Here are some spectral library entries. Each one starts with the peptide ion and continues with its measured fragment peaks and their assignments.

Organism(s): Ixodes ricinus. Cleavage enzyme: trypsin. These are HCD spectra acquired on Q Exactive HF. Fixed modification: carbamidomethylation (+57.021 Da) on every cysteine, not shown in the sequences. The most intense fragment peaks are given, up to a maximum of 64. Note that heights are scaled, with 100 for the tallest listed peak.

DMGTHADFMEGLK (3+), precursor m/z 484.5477
104.053;13.5 "immonium M"
110.072;31.1 "immonium H"
120.081;28.5 "immonium F"
129.102;25.5 "y1-H2O"
130.086;20.5 "y1-NH3"
136.076;19.8
147.113;33.2 "y1"
153.064;14.1
171.076;100.0
219.080;72.1 "a2"
230.154;96.9
307.284;55.3
317.217;22.4 "y3"
428.249;17.8 "y4-H2O"
524.250;47.9 "y9 2+"
563.752;14.7
603.289;21.6 "y11 2+"
657.347;18.5
689.035;17.0
839.393;27.6 "y7"
910.420;28.0 "y8"
1186.970;15.9
Match confidence: 99%

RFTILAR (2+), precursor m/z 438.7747
112.087;15.3 "immonium R-NH3"
114.066;5.8
115.087;9.0
116.071;7.3
120.081;4.3 "immonium F"
140.082;4.7
143.118;5.0
157.109;15.5 "y1-H2O"
158.092;22.3 "y1-NH3"
171.113;4.0
175.119;76.1 "y1"
175.137;2.7
185.129;3.7 "int(LA)"
187.145;2.6 "int(TI-CO)"
215.139;2.8 "int(TI)"
217.134;8.6
229.130;16.9 "y2-NH3"
230.165;8.8
244.144;4.4
245.128;5.7
246.156;3.6 "y2"
259.156;13.9
287.151;4.3 "b2-NH3"
307.144;5.9
307.262;6.3
342.213;7.8 "y3-NH3"
346.178;4.0
359.241;4.7 "y3"
400.243;2.3
405.220;7.1 "b3"
408.250;6.8
409.250;6.8
410.289;2.5
416.762;11.7
421.256;3.0
429.769;6.7 "p-H2O 2+"
430.262;100.0 "p-NH3 2+"
430.329;3.9
457.258;5.3
472.322;8.9 "y4"
474.284;4.2
490.314;10.2 "a4"
500.297;2.8 "b4-H2O"
501.285;8.4 "b4-NH3"
518.311;26.4 "b4"
555.356;2.6
573.373;27.8 "y5"
586.373;3.2
603.399;15.3 "a5"
614.368;12.2 "b5-NH3"
615.381;3.1
630.409;3.0
631.394;36.3 "b5"
657.410;3.2
674.437;28.8 "a6"
676.426;3.0
685.403;6.4 "b6-NH3"
702.430;28.0 "b6"
705.364;4.1
719.462;3.5
720.441;45.3 "y6"
730.425;5.6
776.394;3.8
817.492;19.0
Match confidence: 99%

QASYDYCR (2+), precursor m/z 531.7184
132.575;12.2
136.076;69.4 "immonium Y"
154.098;37.9
155.081;23.5
172.109;14.2 "a2"
175.119;26.6 "y1"
182.092;20.0 "b2-H2O"
223.108;32.2
228.960;100.0
228.987;33.4
307.281;66.7
335.148;25.7 "y2"
398.303;14.1
498.209;73.5 "y3"
508.196;18.7
522.716;53.6 "p-H2O 2+"
523.210;16.6 "p-NH3 2+"
558.730;17.1
613.237;72.7 "y4"
776.300;32.9 "y5"
863.323;72.1 "y6"
983.411;17.8
Match confidence: 99%